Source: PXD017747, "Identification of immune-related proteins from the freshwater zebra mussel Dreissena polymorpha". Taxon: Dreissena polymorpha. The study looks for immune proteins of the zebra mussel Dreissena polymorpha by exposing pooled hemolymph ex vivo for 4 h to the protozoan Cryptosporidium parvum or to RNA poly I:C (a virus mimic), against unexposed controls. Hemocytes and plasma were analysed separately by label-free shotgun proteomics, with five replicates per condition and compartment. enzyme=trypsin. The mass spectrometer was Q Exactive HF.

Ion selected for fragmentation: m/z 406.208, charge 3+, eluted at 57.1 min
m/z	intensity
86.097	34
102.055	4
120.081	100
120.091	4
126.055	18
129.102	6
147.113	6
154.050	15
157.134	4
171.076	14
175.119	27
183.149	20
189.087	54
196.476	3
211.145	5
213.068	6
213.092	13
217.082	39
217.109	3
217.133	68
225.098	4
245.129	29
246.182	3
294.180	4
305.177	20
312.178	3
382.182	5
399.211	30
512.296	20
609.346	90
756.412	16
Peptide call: SEFPFPISHR, 99%
Modified residues: none | Molecular formula: C57H81N15O15 | Theoretical neutral mass: 1215.6037 Da | Explained intensity: 85% | Bond coverage: 7 of 9 | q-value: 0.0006 | Protein: Sema domain-containing protein (DPMN_017330, A0A9D4NF53) | Position in protein: 127-136 | Measured neutral mass: 1215.602 Da
Fragment ions:
86.097	34	L/I immonium
102.055	4	E immonium
120.081	100	F immonium
120.091	4	n/a
126.055	18	n/a
129.102	6	n/a
147.113	6	n/a
154.050	15	n/a
157.134	4	n/a
171.076	14	n/a
175.119	27	y1
183.149	20	internal-PI-28
189.087	54	a2
196.476	3	n/a
211.145	5	internal-PI
213.068	6	n/a
213.092	13	n/a
217.082	39	b2
217.109	3	n/a
217.133	68	internal-FP-28
225.098	4	internal-SH
245.129	29	internal-FP
246.182	3	n/a
294.180	4	n/a
305.177	20	y5(2+)
312.178	3	y2
382.182	5	y3-17
399.211	30	y3
512.296	20	y4
609.346	90	y5
756.412	16	y6